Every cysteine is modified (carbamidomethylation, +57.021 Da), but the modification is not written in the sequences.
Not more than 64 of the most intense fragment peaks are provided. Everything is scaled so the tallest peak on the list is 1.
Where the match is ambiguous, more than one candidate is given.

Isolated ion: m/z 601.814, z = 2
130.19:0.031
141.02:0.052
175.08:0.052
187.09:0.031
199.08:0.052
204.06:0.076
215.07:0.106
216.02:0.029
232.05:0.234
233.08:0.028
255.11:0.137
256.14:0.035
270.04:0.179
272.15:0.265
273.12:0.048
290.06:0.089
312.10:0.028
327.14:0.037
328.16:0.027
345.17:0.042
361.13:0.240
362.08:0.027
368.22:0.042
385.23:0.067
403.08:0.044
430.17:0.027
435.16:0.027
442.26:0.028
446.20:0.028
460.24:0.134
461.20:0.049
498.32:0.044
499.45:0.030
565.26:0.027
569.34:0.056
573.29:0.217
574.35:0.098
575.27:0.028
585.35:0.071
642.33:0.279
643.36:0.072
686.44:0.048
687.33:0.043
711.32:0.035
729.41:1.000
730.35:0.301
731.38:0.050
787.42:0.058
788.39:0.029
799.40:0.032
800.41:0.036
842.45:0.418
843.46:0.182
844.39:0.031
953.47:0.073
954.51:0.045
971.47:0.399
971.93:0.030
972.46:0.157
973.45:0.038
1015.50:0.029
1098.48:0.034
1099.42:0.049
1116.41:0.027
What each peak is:
  175.08 y(1) +R
  272.15 y(2) +P
  385.23 y(3) +I
  498.32 y(4) +I
  585.35 y(5) +S
  642.33 y(6) +G
  729.41 y(7) +S
  842.45 y(8) +I
  971.47 y(9) +E
  232.05 b(2) +AC
  361.13 b(3) +E
  255.11 y(2)-NH3
  368.22 y(3)-NH3
  711.32 y(7)-H2O
  953.47 y(9)-H2O
  215.07 b(2)-NH3
  800.41 b(8)-H2O
  204.06 a(2)
  446.20 a(4)
  362.08 b(3)+i
  643.36 y(6)+i
  730.35 y(7)+i
  843.46 y(8)+i
Best candidate: ACEISGSIIPR, 99%
Mods: only the fixed ones; Chemical formula: C50H87N15O17S; Monoisotopic mass: 1201.6125 Da; Intensity explained: 66%; Residues whose order the peaks leave open: A1-C2

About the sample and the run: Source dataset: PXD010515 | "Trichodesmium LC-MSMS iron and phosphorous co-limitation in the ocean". The biological source of the sample is Trichodesmium erythraeum IMS101. Enzyme: trypsin. MS used: Orbitrap Fusion. Fragment masses are of low resolution, good to about 0.5 m/z.